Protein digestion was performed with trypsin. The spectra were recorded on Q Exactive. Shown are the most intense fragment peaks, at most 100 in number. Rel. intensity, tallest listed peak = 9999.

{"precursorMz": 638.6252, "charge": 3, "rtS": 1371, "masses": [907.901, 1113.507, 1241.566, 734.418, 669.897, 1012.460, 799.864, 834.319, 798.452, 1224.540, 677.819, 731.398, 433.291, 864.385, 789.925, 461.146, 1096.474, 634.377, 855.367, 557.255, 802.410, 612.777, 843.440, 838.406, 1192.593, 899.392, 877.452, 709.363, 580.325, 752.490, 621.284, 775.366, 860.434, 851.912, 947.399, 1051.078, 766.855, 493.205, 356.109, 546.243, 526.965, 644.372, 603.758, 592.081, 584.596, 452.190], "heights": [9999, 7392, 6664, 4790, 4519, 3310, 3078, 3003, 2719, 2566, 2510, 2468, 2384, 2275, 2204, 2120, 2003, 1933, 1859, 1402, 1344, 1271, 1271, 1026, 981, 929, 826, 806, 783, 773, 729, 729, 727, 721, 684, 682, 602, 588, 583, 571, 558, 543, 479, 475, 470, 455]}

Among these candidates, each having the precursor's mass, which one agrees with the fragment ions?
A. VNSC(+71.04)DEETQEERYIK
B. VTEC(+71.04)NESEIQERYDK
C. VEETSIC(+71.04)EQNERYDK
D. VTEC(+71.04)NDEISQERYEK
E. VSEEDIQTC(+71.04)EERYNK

E, sequence VSEEDIQTC(+71.04)EERYNK. The number of matched b and y ions is 1 for A, 3 for B, 2 for C, 1 for D and 12 for E.

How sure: 90%
Peak assignments: 907.901 -> y14(2+), 1113.507 -> y8, 1241.566 -> y9, 1012.460 -> y7, 799.864 -> y12(2+), 1224.540 -> y9-NH3, 677.819 -> y10(2+), 864.385 -> y13(2+), 1096.474 -> y8-NH3, 855.367 -> y13-H2O(2+), 557.255 -> y8(2+), 612.777 -> y9-NH3(2+), 838.406 -> y6, 899.392 -> y14-NH3(2+), 709.363 -> y5, 580.325 -> y4, 621.284 -> y9(2+)